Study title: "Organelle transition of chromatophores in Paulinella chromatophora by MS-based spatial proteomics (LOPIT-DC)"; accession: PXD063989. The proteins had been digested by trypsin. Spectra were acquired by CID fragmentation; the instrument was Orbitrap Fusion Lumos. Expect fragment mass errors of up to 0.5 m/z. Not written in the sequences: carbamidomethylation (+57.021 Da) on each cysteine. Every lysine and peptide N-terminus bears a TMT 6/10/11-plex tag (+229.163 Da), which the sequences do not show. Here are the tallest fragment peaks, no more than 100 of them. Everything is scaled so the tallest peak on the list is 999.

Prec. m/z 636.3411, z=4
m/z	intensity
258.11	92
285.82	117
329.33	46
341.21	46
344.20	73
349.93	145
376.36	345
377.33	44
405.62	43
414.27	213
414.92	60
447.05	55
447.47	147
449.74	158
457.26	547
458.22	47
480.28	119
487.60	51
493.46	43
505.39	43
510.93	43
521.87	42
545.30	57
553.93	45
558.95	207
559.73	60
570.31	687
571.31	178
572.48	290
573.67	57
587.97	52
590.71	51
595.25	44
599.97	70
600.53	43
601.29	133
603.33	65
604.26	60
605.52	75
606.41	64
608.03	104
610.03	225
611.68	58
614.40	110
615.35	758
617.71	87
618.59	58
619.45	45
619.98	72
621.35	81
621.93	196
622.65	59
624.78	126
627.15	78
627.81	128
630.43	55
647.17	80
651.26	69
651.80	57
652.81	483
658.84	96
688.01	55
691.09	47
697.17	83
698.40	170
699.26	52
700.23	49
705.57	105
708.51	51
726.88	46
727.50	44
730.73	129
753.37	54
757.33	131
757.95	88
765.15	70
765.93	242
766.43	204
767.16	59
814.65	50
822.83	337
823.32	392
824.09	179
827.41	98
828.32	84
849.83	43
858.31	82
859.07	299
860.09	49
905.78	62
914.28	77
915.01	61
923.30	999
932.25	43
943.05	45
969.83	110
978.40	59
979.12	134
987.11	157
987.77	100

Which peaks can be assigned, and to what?
480.28 y4 | 753.37 y6 +CL | 558.95 y9^2+ +ILH | 615.35 y10^2+ +I | 823.32 y14^2+ | 858.31 y15^2+ +A | 923.30 y16^2+ +E | 987.11 y17^2+ +Q | 344.20 b1 +N | 457.26 b2 +L | 570.31 b3 +L | 698.40 b4 +Q | 827.41 b5 +E | 458.22 b2 13C | 571.31 b3 13C | 699.26 b4 13C

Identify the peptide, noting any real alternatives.
1. NLLQEADNDAIILHCLPAHR 99%

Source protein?
ornithine carbamoyltransferase (pyrB, B1X3R3), residues 261 to 280.

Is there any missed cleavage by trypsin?
Zero missed sites.